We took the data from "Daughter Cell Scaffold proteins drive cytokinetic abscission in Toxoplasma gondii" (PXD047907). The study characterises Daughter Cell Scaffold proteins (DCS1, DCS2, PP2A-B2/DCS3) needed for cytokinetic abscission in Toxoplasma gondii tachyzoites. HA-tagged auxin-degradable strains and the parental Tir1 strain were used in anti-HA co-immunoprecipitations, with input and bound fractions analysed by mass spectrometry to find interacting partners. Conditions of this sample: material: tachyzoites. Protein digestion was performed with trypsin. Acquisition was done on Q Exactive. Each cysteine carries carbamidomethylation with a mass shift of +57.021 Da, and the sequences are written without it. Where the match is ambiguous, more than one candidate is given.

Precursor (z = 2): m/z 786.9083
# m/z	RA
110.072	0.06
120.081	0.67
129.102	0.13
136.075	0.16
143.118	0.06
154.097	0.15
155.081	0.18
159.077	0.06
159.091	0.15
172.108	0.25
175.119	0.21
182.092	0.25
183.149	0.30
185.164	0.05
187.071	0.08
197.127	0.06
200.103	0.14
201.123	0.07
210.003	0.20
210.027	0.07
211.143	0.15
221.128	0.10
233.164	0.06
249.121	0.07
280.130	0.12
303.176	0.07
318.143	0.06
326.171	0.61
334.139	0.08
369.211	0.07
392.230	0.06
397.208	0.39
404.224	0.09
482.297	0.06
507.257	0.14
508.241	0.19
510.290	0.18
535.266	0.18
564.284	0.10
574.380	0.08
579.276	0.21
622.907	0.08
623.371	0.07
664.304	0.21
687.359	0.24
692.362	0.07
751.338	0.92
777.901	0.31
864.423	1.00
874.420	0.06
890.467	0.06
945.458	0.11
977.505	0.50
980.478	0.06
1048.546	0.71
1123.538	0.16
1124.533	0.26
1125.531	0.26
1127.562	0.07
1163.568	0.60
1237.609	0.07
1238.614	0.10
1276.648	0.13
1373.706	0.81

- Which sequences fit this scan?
  QAPLDALLSEMTGAR
Probability: 0.99
Runners-up: n/a

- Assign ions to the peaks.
  864.423 y8 | 751.338 y7 | 1373.706 y13 | 1048.546 y10 | 326.171 int(PLD) | 1163.568 y11 | 977.505 y9 | 397.208 int(APLD) | 777.901 p-H2O²⁺ | 183.149 int(PL-CO) | 182.092 b2-H2O | 172.108 a2 | 687.359 y13²⁺ | 175.119 y1 | 664.304 y6 | 579.276 b6-NH3 | 508.241 b5-NH3 | 510.290 int(PLDAL) | 535.266 y5 | 211.143 int(PL) | 200.103 b2 | 507.257 b5-H2O | 1276.648 y12 | 280.130 b3-NH3 | 404.224 y4 | 187.071 int(DA) | 303.176 y3 | 692.362 b7-NH3 | 623.371 int(PLDALL) | 201.123 int(LS) | 392.230 b4-H2O | 159.077 int(TG)

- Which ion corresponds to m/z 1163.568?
  m/z 1163.568 = y11; the last 11 residues (DALLSEMTGAR), charge 1+.

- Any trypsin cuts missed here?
  There are none.